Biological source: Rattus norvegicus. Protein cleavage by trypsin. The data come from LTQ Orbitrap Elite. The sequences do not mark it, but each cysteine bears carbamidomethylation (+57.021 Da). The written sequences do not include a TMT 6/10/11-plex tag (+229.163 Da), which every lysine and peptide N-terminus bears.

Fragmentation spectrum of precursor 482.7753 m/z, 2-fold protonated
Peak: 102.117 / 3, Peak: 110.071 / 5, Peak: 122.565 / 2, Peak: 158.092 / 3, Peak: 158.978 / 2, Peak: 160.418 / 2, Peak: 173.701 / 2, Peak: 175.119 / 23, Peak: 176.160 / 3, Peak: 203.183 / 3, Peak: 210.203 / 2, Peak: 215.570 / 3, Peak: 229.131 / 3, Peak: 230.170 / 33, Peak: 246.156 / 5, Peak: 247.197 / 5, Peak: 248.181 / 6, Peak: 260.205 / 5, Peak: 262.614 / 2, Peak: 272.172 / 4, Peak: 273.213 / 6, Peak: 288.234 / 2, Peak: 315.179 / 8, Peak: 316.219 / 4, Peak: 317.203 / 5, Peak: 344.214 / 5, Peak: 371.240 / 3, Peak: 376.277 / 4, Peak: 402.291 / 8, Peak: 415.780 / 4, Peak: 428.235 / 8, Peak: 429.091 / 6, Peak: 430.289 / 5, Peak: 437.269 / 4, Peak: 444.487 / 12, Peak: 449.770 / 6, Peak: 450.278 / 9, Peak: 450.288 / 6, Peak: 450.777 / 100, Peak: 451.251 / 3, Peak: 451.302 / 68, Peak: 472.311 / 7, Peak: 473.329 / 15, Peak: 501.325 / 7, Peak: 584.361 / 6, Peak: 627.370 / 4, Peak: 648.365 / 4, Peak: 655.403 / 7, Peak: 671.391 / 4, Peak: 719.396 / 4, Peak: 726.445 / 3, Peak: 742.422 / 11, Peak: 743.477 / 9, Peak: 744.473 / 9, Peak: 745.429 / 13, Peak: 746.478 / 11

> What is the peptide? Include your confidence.
SIAM(ox)AAR (0.99)

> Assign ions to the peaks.
175.119 [y1+ +R]; 246.156 [y2+ +A]; 317.203 [b1+ +S]; 430.289 [b2+ +I]; 501.325 [b3+ +A]; 648.365 [b4+ +M(ox)]; 719.396 [b5+ +A]; 158.092 [y1-NH3+]; 229.131 [y2-NH3+]; 584.361 [b4-CH4SO+]; 655.403 [b5-CH4SO+]; 402.291 [a2+]; 473.329 [a3+]; 450.777 [prec-CH4SO++]; 230.170 [intact tag]

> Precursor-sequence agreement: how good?
Calculated m/z: 482.7760; error: -1.4 ppm.

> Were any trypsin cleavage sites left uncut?
None present.